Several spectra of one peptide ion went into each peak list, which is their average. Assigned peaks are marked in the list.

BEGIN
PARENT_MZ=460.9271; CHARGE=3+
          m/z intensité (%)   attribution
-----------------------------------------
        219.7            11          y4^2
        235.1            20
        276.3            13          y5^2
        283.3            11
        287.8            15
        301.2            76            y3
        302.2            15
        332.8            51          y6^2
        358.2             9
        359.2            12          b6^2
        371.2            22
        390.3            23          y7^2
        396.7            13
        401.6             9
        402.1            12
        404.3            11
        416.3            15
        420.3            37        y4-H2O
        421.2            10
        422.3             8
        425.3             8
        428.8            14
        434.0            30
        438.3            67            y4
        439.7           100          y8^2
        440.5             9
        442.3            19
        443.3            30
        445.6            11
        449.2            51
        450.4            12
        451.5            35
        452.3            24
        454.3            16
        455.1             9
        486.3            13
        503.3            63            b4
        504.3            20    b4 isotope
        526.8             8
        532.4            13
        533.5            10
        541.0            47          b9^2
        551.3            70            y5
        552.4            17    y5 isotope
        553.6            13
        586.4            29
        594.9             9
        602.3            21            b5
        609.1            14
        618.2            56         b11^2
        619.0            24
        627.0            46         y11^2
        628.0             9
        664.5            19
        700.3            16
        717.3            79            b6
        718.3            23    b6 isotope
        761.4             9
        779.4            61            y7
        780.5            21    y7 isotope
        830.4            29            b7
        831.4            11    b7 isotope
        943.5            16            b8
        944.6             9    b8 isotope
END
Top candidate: KQM(ox)VVDILHPGK - confident
Mods: oxidation on M3; Calculated mass: 1379.7595 Da; Matched intensity: 61%; Residues whose order the peaks leave open: Q2-V4, P10-G11

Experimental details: The material is from Schizosaccharomyces pombe. The method of fragmentation was CID. Fragment m/z values are accurate only to about 0.5.